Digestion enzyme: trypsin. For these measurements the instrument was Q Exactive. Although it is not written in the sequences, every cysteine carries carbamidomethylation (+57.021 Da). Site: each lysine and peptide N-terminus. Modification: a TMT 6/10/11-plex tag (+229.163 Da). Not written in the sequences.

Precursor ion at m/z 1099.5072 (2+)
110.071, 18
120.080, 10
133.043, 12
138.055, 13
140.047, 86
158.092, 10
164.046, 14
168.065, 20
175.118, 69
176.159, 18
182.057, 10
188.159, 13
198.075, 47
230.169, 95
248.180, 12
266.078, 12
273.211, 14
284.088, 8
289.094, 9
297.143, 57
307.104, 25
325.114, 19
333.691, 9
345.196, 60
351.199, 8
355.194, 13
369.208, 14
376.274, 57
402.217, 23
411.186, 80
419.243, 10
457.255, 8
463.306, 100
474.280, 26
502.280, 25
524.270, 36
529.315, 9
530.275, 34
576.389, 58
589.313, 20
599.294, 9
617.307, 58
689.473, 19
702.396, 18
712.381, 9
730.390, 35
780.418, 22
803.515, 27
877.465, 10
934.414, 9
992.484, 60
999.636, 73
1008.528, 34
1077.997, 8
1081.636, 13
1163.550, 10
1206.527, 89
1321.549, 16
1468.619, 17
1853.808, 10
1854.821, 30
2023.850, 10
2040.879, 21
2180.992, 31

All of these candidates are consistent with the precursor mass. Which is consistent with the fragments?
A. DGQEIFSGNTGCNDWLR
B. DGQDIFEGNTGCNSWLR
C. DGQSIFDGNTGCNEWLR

Option C.

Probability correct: 99%
What each peak is:
m/z 120.080: imm(F)
m/z 133.043: imm(C(cam))
m/z 158.092: y(1)-NH3
m/z 175.118: y(1)
m/z 230.169: cleaved tag
m/z 345.196: b(1)
m/z 402.217: b(2)
m/z 457.255: y(3)-NH3
m/z 474.280: y(3)
m/z 502.280: a(3)
m/z 530.275: b(3)
m/z 589.313: a(4)
m/z 599.294: b(4)-H2O
m/z 617.307: b(4)
m/z 702.396: a(5)
m/z 712.381: b(5)-H2O
m/z 730.390: b(5)
m/z 877.465: b(6)
m/z 934.414: y(7)
m/z 992.484: b(7)
m/z 1163.550: b(9)
m/z 1206.527: y(10)
m/z 1321.549: y(11)
m/z 1468.619: y(12)
m/z 1853.808: y(16)